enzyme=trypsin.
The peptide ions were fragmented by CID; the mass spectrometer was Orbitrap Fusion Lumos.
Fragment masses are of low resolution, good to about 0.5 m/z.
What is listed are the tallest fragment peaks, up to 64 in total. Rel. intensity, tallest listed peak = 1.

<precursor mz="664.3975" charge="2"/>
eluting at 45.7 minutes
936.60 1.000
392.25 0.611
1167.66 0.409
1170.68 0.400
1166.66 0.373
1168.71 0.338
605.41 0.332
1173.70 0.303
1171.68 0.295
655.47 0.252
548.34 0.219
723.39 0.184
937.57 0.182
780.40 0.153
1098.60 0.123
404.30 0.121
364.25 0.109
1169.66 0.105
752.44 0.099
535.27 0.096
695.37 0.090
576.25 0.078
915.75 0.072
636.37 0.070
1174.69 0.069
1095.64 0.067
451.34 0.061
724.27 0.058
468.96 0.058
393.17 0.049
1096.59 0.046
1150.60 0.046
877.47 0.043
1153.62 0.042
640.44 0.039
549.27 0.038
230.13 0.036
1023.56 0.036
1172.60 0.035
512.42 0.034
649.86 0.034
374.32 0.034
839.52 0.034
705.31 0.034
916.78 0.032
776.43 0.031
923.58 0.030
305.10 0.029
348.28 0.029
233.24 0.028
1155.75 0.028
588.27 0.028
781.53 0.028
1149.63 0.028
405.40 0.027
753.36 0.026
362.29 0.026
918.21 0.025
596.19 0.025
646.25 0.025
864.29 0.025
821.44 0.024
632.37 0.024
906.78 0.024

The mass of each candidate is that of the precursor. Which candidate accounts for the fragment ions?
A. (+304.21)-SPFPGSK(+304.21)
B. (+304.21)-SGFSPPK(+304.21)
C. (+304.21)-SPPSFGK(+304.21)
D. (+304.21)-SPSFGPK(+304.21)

Choose D, (+304.21)-SPSFGPK(+304.21).

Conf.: almost certain
Fragment annotation: a1 364.25; b1 392.25; b1 isotope 393.17; y1 451.34; y6++ 468.96; y2 or a3 548.34; b3 576.25; y3-NH3 588.27; y3 605.41; prec-H2O++ 655.47; a4 695.37; b4-H2O 705.31; b4 723.39; b4 isotope 724.27; y4 752.44; y4 isotope 753.36; b5 780.40; b5 isotope 781.53; y5-H2O 821.44; y5 839.52; b6 877.47; y6 936.60; y6 isotope 937.57